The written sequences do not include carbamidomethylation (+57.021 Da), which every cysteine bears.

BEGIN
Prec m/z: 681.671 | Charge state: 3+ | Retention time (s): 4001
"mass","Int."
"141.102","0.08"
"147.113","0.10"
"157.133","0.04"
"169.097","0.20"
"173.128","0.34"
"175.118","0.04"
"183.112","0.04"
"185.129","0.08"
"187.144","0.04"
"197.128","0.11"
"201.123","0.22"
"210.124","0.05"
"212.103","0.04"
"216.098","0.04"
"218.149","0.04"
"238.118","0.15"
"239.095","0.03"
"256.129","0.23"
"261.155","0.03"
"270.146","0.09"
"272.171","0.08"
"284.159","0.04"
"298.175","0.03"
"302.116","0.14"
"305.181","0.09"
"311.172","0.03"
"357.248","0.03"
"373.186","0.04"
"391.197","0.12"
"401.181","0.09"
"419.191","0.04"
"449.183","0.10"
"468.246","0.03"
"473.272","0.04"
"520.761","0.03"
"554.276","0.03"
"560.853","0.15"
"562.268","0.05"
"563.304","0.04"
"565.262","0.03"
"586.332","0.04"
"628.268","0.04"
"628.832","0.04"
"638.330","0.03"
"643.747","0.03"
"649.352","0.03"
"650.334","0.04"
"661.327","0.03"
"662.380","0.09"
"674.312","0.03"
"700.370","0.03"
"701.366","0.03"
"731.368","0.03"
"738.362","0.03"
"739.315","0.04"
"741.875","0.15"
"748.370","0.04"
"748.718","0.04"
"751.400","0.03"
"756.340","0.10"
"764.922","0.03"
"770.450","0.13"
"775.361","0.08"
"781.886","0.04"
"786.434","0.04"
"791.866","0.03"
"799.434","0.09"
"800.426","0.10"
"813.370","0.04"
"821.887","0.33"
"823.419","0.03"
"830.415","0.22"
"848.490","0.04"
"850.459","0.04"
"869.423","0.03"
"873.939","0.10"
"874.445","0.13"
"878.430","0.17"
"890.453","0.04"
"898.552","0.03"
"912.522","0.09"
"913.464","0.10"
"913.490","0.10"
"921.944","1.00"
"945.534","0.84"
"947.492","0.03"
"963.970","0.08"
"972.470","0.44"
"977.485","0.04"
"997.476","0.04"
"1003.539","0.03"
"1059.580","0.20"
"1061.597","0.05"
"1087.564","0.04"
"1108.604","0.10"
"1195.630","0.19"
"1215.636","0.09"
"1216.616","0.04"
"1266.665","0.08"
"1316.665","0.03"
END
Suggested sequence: VTSLCSRIEQIQCYSAK (prob. 99%)
PTMs: only the fixed ones
Chemical formula: C85H143N25O29S2
Monoisotopic mass: 2041.9925 Da
Intensity explained: 36%
Cleavages seen: 13 of 16
From protein: Nuclear pore complex protein Nup98-Nup96 (NUP98, P52948)
Residues: 1723-1739
Stretches of unproven order: S6-E9
Assigned peaks:
| m/z | ion |
|---|---|
| 147.113 | y1 |
| 173.128 | a2 |
| 183.112 | b2-H2O |
| 201.123 | b2 |
| 218.149 | y2 |
| 270.146 | b3-H2O |
| 305.181 | y3 |
| 468.246 | y4 |
| 628.268 | y5 |
| 739.315 | y6-NH3 |
| 741.875 | y12^2+ |
| 756.340 | y6 |
| 813.370 | y13-NH3^2+ |
| 821.887 | y13^2+ |
| 869.423 | y7 |
| 878.430 | y14^2+ |
| 921.944 | y15^2+ |
| 963.970 | y16-NH3^2+ |
| 972.470 | y16^2+ |
| 997.476 | y8 |

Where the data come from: Species: Homo sapiens. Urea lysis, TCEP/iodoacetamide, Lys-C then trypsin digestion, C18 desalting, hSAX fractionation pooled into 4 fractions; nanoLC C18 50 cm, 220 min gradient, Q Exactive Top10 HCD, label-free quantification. Sample conditions: strain: NB4; material: cells; medium: RPMI-1640; method: label-free nanoLC-MS/MS, Q Exactive, Top10 HCD. The sample was digested using trypsin. The method of fragmentation was HCD.